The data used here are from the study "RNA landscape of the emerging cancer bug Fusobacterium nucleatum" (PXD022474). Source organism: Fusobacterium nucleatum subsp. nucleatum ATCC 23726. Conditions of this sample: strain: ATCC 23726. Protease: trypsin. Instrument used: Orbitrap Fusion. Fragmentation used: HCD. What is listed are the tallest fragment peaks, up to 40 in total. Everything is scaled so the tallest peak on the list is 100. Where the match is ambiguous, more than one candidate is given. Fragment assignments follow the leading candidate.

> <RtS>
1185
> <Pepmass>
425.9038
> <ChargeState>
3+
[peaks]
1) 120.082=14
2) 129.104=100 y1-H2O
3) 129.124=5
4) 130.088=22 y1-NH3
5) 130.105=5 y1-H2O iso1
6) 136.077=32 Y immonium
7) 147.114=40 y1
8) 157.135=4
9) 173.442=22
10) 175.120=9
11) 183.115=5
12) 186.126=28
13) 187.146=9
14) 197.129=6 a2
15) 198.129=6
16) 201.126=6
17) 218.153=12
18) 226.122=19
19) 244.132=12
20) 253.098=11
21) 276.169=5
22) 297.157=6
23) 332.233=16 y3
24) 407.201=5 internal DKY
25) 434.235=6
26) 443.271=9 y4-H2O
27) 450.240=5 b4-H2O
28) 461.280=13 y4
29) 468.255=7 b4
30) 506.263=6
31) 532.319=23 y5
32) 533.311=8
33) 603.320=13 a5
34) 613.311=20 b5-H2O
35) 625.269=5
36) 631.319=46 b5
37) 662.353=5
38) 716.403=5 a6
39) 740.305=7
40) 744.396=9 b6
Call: [Gln->pyro-Glu]-QLDKYLAEGKK
Conf.: 99%
Close rivals: nothing close
Calculated monoisotopic mass: 1274.6871 Da; Intensity explained: 65%; Cleavages seen: 6 of 10; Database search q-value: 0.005